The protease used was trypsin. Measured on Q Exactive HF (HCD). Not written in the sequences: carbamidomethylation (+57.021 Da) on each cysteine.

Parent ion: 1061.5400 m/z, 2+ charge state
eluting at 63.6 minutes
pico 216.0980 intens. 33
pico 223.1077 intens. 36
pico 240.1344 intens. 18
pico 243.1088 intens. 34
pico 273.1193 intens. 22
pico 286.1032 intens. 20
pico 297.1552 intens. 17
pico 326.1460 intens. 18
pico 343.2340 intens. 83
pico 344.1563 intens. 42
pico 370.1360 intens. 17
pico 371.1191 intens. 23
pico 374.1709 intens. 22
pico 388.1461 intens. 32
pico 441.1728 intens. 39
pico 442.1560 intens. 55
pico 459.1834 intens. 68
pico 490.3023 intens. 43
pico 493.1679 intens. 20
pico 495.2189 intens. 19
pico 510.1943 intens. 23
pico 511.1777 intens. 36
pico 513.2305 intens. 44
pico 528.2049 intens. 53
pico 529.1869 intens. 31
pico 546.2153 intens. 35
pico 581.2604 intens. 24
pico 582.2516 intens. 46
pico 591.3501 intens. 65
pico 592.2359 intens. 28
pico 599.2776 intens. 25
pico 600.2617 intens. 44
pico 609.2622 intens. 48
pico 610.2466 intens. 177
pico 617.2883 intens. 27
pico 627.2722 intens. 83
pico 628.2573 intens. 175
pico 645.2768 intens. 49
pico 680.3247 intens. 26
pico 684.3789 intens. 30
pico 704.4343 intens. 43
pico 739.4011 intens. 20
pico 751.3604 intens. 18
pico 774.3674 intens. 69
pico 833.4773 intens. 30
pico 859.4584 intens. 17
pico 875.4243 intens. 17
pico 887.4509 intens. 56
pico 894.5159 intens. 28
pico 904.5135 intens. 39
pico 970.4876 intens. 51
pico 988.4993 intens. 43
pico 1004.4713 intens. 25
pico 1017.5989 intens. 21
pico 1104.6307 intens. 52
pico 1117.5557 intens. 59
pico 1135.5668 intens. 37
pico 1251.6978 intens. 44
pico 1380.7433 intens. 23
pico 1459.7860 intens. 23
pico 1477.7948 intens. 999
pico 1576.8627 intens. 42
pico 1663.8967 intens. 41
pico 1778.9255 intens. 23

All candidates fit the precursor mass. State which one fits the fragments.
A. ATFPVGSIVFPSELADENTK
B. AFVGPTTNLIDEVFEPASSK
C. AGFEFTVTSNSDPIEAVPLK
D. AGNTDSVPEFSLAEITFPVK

D, sequence AGNTDSVPEFSLAEITFPVK. The b and y ion matches total 0 for A, 0 for B, 1 for C and 19 for D.

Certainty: 99%
Peak labels: 216.0980 = NT internal | 243.1088 = b_3+ | 273.1193 = GNT internal | 326.1460 = b_4-H2O+ | 343.2340 = y_3+ | 344.1563 = b_4+ | 374.1709 = PEF internal | 388.1461 = GNTD internal | 441.1728 = b_5-H2O+ | 442.1560 = b_5-NH3+ | 459.1834 = b_5+ | 490.3023 = y_4+ | 528.2049 = b_6-H2O+ | 529.1869 = b_6-NH3+ | 546.2153 = b_6+ | 591.3501 = y_5+ | 627.2722 = b_7-H2O+ | 628.2573 = b_7-NH3+ | 704.4343 = y_6+ | 739.4011 = y_13++ | 833.4773 = y_7+ | 904.5135 = y_8+ | 988.4993 = y_18-H2O++ | 1017.5989 = y_9+ | 1104.6307 = y_10+ | 1251.6978 = y_11+ | 1380.7433 = y_12+ | 1459.7860 = y_13-H2O+ | 1477.7948 = y_13+ | 1576.8627 = y_14+ | 1663.8967 = y_15+ | 1778.9255 = y_16+